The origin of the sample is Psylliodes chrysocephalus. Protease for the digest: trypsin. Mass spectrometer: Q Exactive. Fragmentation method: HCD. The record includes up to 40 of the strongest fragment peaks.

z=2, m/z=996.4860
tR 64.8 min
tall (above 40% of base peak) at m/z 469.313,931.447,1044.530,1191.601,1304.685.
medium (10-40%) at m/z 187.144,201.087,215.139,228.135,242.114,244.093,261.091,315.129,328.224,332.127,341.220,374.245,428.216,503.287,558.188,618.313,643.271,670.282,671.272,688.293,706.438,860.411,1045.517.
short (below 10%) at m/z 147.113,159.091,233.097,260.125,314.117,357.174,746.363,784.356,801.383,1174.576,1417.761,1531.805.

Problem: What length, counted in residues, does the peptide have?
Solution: 17 residues in total.

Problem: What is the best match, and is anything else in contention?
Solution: EMAENLIFIANQDENIK
Conf.: 0.90

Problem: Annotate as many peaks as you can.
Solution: y1 147.113 | int. AE 201.087 | int. NL 228.135 | a2 233.097 | int. EN 244.093 | b2 261.091 | b3-H2O 314.117 | int. AEN 315.129 | b3 332.127 | int. NLI 341.220 | int. ENL 357.174 | y3 374.245 | int. AENL 428.216 | y4 503.287 | b5-NH3 558.188 | y5 618.313 | b6-H2O 670.282 | b6-NH3 671.272 | b6 688.293 | y6 746.363 | b7-NH3 784.356 | b7 801.383 | y7 860.411 | y8 931.447 | y9 1044.530 | y10-NH3 1174.576 | y10 1191.601 | y11 1304.685 | y12 1417.761 | y13 1531.805

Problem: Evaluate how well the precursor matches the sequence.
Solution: A theoretical m/z of 996.4908 puts the error at -4.8 ppm.

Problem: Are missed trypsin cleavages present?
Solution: None.